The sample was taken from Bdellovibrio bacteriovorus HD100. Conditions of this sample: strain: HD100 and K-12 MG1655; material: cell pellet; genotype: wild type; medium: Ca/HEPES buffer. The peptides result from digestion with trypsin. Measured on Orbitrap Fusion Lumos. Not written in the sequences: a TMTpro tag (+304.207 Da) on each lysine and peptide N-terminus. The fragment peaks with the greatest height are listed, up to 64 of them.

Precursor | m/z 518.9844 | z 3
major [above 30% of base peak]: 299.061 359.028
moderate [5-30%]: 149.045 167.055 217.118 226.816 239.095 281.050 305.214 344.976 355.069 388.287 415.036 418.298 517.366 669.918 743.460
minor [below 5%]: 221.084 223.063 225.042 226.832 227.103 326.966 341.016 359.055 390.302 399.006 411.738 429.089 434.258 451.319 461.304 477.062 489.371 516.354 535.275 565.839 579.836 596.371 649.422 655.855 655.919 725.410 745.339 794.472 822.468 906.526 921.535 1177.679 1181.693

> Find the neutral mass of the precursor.
Take the m/z, subtract 1.00728, multiply what remains by 3, and you get 1553.931 Da.

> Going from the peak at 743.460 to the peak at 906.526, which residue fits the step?
That is a gap of 163.066, so it matches tyrosine (Y) (residue mass 163.063).

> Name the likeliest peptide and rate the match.
LVPEYKPT [0.99]

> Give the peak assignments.
217.118 [y2], 517.366 [b2], 418.298 [b1], 305.214 [cleaved tag], 669.918 [b6++], 743.460 [b4], 390.302 [a1], 794.472 [y4-H2O], 822.468 [int(PEYK)], 489.371 [a2], 906.526 [b5], 725.410 [int(EYK)], 649.422 [y3]

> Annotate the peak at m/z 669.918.
m/z 669.918 is assigned as b6++, that is, the first 6 residues (LVPEYK), charge 2+.